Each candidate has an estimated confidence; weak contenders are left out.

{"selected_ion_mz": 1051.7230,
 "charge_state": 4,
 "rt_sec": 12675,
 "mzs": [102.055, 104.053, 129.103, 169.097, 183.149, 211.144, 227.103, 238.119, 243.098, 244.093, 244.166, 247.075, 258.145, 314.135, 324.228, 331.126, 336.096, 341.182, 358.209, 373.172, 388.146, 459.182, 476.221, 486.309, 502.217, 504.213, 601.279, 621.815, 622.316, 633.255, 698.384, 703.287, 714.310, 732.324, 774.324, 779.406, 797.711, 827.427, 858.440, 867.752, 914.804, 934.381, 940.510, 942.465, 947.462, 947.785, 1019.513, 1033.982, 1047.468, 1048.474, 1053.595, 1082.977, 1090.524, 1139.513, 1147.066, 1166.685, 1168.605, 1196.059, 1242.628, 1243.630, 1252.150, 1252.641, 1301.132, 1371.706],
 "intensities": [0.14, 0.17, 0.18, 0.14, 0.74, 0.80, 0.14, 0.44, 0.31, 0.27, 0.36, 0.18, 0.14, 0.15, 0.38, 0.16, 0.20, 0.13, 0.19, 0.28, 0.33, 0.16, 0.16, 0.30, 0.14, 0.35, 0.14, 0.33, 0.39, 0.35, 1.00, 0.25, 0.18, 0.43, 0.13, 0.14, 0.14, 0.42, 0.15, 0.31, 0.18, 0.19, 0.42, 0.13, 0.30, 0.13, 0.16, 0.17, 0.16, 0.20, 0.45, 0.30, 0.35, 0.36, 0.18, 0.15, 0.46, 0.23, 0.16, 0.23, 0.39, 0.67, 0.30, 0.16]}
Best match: MDTGVEVSDIGSQDAPIILS[Phospho]DS[Phospho]EEEEMIILEPDKNPK
Assignment confidence: very strong
Modified residues: phosphorylation on S20 and phosphorylation on S22
Formula: C171H281N41O73P2S2
Monoisotopic mass: 4202.8453 Da
Explained intensity: 48%
Backbone bonds with an ion: 14 of 36
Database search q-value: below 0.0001
Assignments:
698.384	y6
1053.595	y9
732.324	b7
827.427	y7
940.510	y8
324.228	internal-PII
244.166	y2
1139.513	y19-98^2
504.213	b5
633.255	b6
388.146	internal-GSQD
1082.977	y18-98^2
1301.132	y22-98^2
486.309	y4
373.172	internal-DTGV
1196.059	y20-98^2
1048.474	b10 M+1
934.381	b9
358.209	y3
714.310	b7-18
129.103	y1-18
247.075	b2
104.053	imm(M)
331.126	internal-SQD
1047.468	b10
476.221	a5
1166.685	y10
258.145	internal-TGV
102.055	imm(E)
341.182	y3-17

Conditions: Taxon: Homo sapiens. Proteolysis: trypsin. Instrument = Q Exactive Plus; fragmentation = HCD.